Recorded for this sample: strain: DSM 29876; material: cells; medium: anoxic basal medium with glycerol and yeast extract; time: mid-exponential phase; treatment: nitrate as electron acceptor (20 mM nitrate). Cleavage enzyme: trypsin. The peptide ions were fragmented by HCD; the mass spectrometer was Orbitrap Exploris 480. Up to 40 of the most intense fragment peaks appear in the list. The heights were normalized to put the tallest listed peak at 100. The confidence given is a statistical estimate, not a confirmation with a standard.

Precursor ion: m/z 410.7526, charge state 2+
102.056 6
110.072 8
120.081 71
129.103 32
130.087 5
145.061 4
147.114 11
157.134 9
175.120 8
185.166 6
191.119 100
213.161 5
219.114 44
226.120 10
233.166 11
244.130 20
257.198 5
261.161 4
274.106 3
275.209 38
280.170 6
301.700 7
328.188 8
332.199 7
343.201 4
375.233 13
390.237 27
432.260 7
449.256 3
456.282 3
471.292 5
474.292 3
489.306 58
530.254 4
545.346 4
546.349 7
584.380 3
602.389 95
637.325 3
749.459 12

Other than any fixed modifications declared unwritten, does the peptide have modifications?
The answer is no.

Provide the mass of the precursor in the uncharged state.
The calculation (m/z − 1.00728) × 2 returns 819.491 Da.

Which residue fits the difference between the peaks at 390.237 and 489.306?
The match is valine (V): gap 99.069, residue mass 99.068.

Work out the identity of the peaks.
imm F at 120.081, y1-H2O at 129.103, y1-NH3 at 130.087, y1 at 147.114, internal IV-CO at 185.166, a2 at 191.119, internal IV at 213.161, b2 at 219.114, internal FI-CO at 233.166, internal DK at 244.130, y2-H2O at 257.198, internal FI at 261.161, y2 at 275.209, y5²⁺ at 301.700, internal IVD at 328.188, b3 at 332.199, internal VDK at 343.201, y6²⁺ at 375.233, y3 at 390.237, internal IVDK at 456.282, y4-H2O at 471.292, y4 at 489.306, y5-H2O at 584.380, y5 at 602.389, y6 at 749.459

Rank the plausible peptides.
  AFIVDKK | 99%

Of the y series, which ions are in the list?
y1, y2, y3, y4, y5 and y6.